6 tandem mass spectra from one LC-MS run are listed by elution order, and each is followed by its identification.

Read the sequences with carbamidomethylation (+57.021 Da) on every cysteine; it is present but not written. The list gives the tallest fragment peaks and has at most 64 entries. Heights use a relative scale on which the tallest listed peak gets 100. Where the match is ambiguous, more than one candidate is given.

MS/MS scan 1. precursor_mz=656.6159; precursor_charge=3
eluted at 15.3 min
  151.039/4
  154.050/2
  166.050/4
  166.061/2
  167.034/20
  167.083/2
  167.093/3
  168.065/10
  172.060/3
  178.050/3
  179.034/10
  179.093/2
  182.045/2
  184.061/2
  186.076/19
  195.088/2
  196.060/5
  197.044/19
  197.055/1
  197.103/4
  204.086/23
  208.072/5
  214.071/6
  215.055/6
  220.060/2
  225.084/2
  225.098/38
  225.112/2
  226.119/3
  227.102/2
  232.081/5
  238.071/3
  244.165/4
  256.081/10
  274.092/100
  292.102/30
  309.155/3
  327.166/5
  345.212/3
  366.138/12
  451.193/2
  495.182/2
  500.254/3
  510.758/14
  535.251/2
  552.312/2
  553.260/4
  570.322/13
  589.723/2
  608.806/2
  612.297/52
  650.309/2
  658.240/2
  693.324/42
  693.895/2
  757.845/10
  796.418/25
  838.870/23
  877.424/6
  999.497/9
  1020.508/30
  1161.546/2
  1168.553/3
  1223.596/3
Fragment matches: NeuAc-H2O oxonium at 274.092 | Y1^2+ at 612.297 | b2 at 225.098 | NeuAc oxonium at 292.102 | Y0 at 1020.508 | y7 at 796.418 | HexNAc oxonium at 204.086 | HexNAc-H2O oxonium at 186.076 | Y0^2+ at 510.758 | y5 at 570.322 | HexHexNAc oxonium at 366.138 | HexNAc-2H2O oxonium at 168.065 | internal PQT at 327.166 | a2 at 197.103 | y2 at 244.165 | internal PEPQT at 553.260 | Y1 at 1223.596 | internal PQ at 226.119 | internal PQT-H2O at 309.155 | y3 at 345.212 | y5-H2O at 552.312 | b4 at 451.193 | internal PEPQTP at 650.309 | internal PE at 227.102
Possible sequences:
1) SHPEPQTPK and O-linked sugar of composition HexNAc1Hex1NeuAc2 (+947.323 Da), position not fixed by the fragments - 90%

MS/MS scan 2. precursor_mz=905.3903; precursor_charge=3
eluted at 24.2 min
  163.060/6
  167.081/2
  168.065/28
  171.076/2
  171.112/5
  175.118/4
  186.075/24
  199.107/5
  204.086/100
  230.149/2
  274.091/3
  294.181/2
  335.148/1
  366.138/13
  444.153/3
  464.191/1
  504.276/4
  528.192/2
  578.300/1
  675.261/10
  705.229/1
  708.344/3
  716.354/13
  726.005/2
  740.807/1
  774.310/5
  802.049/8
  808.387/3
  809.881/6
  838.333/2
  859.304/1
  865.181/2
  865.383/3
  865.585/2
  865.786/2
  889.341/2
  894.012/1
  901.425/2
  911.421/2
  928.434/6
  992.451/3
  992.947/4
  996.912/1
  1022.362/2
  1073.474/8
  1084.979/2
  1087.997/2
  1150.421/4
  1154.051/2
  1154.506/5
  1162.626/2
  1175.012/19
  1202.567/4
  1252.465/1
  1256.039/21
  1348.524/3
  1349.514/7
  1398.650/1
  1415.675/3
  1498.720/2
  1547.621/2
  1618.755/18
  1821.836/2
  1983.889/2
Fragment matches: HexNAc oxonium at 204.086 | HexNAc-2H2O oxonium at 168.065 | HexNAc-H2O oxonium at 186.075 | Y1 at 1618.755 | HexHexNAc oxonium at 366.138 | Y4^2+ at 1073.474 | Y1^2+ at 809.881 | Y5^2+ at 1154.506 | y1 at 175.118 | Y3^2+ 13C at 992.947 | Y0 at 1415.675 | Y0^2+ at 708.344 | y6 at 808.387 | Y3^2+ at 992.451 | Y2^2+ at 911.421 | Y3 at 1983.889 | Hex2HexNAc oxonium at 528.192 | Y2 at 1821.836 | y4 at 578.300
Possible sequences:
1) WGHNITEFQQR plus an N-glycan near 1298 Da; its composition is open - 90%

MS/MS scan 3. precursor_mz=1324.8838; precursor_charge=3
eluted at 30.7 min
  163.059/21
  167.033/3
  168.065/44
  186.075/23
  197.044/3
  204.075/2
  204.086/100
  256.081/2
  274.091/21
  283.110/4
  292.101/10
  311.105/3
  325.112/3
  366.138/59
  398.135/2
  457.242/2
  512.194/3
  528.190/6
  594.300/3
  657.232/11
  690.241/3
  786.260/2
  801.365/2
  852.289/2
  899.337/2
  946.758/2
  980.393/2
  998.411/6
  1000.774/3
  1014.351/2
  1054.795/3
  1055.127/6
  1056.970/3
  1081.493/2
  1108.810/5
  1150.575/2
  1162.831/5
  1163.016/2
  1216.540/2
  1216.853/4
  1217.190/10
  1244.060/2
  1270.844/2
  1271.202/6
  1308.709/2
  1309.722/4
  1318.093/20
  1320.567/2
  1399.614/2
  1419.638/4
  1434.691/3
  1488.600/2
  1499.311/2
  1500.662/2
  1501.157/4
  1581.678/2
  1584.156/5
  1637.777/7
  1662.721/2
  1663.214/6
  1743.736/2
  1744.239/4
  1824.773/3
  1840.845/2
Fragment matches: HexNAc oxonium at 204.086 | HexHexNAc oxonium at 366.138 | HexNAc-2H2O oxonium at 168.065 | HexNAc-H2O oxonium at 186.075 | Y1^2+ at 1318.093 | Hex2HexNAc oxonium at 528.190 | Y4^3+ 13C at 1055.127 | Y5^2+ 13C at 1663.214 | b9 at 998.411 | Y5^3+ at 1108.810 | Y3^2+ 13C at 1501.157 | Y2^2+ at 1419.638 | a2 at 283.110 | b2 at 311.105 | Y3^3+ at 1000.774 | y4 at 594.300 | Y4^3+ at 1054.795 | y12 at 1434.691 | Y5^2+ at 1662.721 | b7 at 786.260 | b8 at 899.337 | Y3^2+ at 1500.662 | Y2^3+ at 946.758 | b9-H2O at 980.393 | Y4^2+ at 1581.678 | Y0^2+ at 1216.540 | y3 at 457.242 | b3 at 398.135
Possible sequences:
1) M(+15.99)YSEGSDIVPQSNETALHYFK plus an N-glycan near 1541 Da; its composition is open - 90%

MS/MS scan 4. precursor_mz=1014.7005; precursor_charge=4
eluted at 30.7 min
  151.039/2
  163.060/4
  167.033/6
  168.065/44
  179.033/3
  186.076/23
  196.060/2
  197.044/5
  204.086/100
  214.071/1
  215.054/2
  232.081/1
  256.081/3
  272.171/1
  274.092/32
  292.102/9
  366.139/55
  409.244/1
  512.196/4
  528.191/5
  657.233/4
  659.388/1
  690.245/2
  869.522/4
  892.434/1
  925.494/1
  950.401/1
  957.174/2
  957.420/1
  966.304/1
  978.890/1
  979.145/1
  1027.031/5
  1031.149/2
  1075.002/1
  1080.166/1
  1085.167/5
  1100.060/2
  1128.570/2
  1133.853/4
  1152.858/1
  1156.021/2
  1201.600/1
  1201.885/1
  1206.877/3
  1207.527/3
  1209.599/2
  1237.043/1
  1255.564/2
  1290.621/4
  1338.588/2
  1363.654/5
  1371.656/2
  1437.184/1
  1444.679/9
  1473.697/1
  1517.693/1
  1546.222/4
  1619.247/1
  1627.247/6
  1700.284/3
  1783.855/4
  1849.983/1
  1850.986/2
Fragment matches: HexNAc oxonium at 204.086 | HexHexNAc oxonium at 366.139 | HexNAc-2H2O oxonium at 168.065 | NeuAc-H2O oxonium at 274.092 | HexNAc-H2O oxonium at 186.076 | NeuAc oxonium at 292.102 | Y1^2+ at 1027.031 | Hex2HexNAc oxonium at 528.191 | HexHexNAcFuc oxonium at 512.196 | HexHexNAcNeuAc oxonium at 657.233 | y7 at 869.522 | Y4^2+ at 1290.621 | Y3^2+ at 1209.599 | Y5^2+ at 1371.656 | Y1+Fuc^2+ at 1100.060 | Y2^2+ at 1128.570 | Y0 13C at 1850.986 | Y0^2+ at 925.494 | Y2+Fuc^2+ at 1201.600 | Y0 at 1849.983 | y3 at 409.244 | y5 at 659.388
Possible sequences:
1) LSHDANETLPLHLYVK plus an N-glycan near 2206 Da; its composition is open - 90%

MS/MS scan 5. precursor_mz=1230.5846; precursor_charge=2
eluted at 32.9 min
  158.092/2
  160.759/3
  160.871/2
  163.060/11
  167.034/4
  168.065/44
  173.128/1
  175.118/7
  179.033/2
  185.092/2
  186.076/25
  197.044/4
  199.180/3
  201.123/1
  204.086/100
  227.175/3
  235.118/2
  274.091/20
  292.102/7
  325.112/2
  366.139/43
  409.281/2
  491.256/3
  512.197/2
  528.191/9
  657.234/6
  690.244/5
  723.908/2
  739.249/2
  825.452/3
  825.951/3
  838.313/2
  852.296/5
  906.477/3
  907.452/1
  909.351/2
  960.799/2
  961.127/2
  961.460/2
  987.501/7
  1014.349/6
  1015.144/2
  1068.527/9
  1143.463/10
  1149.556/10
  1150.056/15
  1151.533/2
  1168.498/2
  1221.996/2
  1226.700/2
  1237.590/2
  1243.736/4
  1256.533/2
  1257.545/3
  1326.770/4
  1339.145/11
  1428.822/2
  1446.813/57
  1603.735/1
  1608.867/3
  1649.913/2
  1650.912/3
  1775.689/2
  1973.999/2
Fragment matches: HexNAc oxonium at 204.086 | Y1 at 1446.813 | HexNAc-2H2O oxonium at 168.065 | HexHexNAc oxonium at 366.139 | HexNAc-H2O oxonium at 186.076 | Y5^2+ at 1068.527 | Hex2HexNAc oxonium at 528.191 | y1 at 175.118 | Y4^2+ at 987.501 | Y0 at 1243.736 | b2 at 227.175 | Y2^2+ 13C at 825.951 | y4 at 491.256 | a2 at 199.180 | Y3^2+ at 906.477 | Y2^2+ at 825.452 | Y2 13C at 1650.912 | Y1^2+ at 723.908 | Y2 at 1649.913 | Y4 at 1973.999 | y1-NH3 at 158.092 | b4-H2O at 409.281 | internal LS at 201.123 | internal LS-CO at 173.128
Possible sequences:
1) LLLSINVTNTR with an N-glycan of about 1216 Da, composition not settled - 90%

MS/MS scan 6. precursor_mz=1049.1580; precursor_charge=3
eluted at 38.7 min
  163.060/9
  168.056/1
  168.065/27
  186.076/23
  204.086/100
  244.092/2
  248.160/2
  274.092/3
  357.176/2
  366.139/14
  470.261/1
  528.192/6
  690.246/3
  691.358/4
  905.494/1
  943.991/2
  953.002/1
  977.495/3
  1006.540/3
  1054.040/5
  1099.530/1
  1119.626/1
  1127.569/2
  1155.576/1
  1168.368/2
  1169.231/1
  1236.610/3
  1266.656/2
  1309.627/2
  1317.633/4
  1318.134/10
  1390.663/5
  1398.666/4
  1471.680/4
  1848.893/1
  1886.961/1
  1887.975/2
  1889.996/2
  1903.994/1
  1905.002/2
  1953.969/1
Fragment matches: HexNAc oxonium at 204.086 | HexNAc-2H2O oxonium at 168.065 | HexNAc-H2O oxonium at 186.076 | HexHexNAc oxonium at 366.139 | Y4^2+ 13C at 1318.134 | Hex2HexNAc oxonium at 528.192 | Y1^2+ at 1054.040 | Y4^2+ at 1317.633 | Y5^2+ at 1398.666 | y6 at 691.358 | y9 at 1006.540 | Y3^2+ at 1236.610 | b2 at 244.092 | b3 at 357.176 | Y0 13C at 1905.002 | y2 at 248.160 | y8 at 905.494 | Y0 at 1903.994 | Y2^2+ at 1155.576 | y10 at 1119.626 | b4 at 470.261
Possible sequences:
1) QDILNNSLTTLSQDITK plus an N-glycan near 1241 Da; its composition is open - 90%

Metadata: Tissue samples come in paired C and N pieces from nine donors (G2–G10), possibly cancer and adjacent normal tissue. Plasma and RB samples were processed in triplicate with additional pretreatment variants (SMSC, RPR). The protease here was trypsin. The data were collected using HCD fragmentation.